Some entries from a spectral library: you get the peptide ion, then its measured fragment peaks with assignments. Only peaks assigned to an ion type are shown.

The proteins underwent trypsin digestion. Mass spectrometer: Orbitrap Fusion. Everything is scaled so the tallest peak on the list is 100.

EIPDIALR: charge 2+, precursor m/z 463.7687
```
- {102.055, 2} <a1>
- {175.118, 10} <y1>
- {185.091, 5} <int(PD-CO)>
- {213.087, 20} <int(PD)>
- {215.139, 69} <a2>
- {225.124, 4} <b2-H2O>
- {243.133, 7} <b2>
- {288.202, 3} <y2>
- {326.171, 6} <int(IPD)>
- {342.706, 100} <y6 2+>
- {359.240, 15} <y3>
- {397.208, 3} <int(PDIA)>
- {472.324, 36} <y4>
- {510.290, 3} <int(PDIAL)>
- {587.351, 32} <y5>
- {684.403, 79} <y6>
```
Est. probability: 99%

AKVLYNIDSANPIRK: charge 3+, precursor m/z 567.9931
```
- {147.113, 25} <y1>
- {200.139, 46} <b2>
- {299.209, 16} <b3>
- {513.351, 67} <y4>
- {627.395, 30} <y5>
- {645.845, 43} <y11 2+>
- {672.374, 14} <b6-NH3>
- {702.386, 49} <y12 2+>
- {751.921, 100} <y13 2+>
- {785.463, 36} <y7>
- {900.490, 52} <y8>
- {1013.578, 13} <y9>
```
Est. probability: 99%

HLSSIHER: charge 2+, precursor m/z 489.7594
```
- {110.071, 41} <H immonium>
- {175.119, 15} <y1>
- {223.155, 61} <a2>
- {251.150, 65} <b2>
- {338.183, 3} <b3>
- {421.231, 5} <y7 2+>
- {424.190, 2} <y3-NH3>
- {441.220, 4} <y3>
- {480.754, 22} <precursor-H2O 2+>
- {554.300, 2} <y4>
- {641.336, 9} <y5>
- {710.359, 3} <y6-H2O>
- {711.344, 6} <y6-NH3>
- {728.368, 100} <y6>
- {804.397, 2} <b7>
- {823.433, 3} <y7-H2O>
- {841.450, 34} <y7>
```
Est. probability: 99%

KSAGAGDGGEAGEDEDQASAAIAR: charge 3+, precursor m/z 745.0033
```
- {175.118, 11} <y1>
- {187.071, 8} <int(GE)>
- {227.066, 6} <int(ED-H2O)>
- {244.092, 9} <int(DQ)>
- {245.076, 15} <int(ED)>
- {246.155, 24} <y2>
- {302.098, 9} <int(GED)>
- {359.240, 18} <y3>
- {360.103, 7} <int(DED)>
- {373.135, 8} <int(EDQ)>
- {385.218, 6} <y8-H2O 2+>
- {415.230, 8} <b5>
- {430.277, 29} <y4>
- {501.314, 31} <y5>
- {587.278, 13} <b7>
- {588.346, 100} <y6>
- {601.748, 7} <b14 2+>
- {659.384, 88} <y7>
- {701.320, 8} <b9>
- {714.778, 7} <b16-H2O 2+>
- {723.786, 9} <b16 2+>
- {770.417, 14} <y8-NH3>
- {787.442, 34} <y8>
- {812.350, 5} <b10-H2O>
- {814.326, 8} <b18-H2O 2+>
- {823.335, 11} <b18 2+>
- {830.363, 37} <b10>
- {883.386, 6} <b11-H2O>
- {885.442, 8} <y9-NH3>
- {901.399, 41} <b11>
- {958.421, 18} <b12>
- {1014.492, 5} <y10-NH3>
- {1031.508, 12} <y10>
- {1087.465, 24} <b13>
- {1146.538, 20} <y11>
- {1202.490, 14} <b14>
- {1331.529, 8} <b15>
- {1446.554, 10} <b16>
```
Est. probability: 99%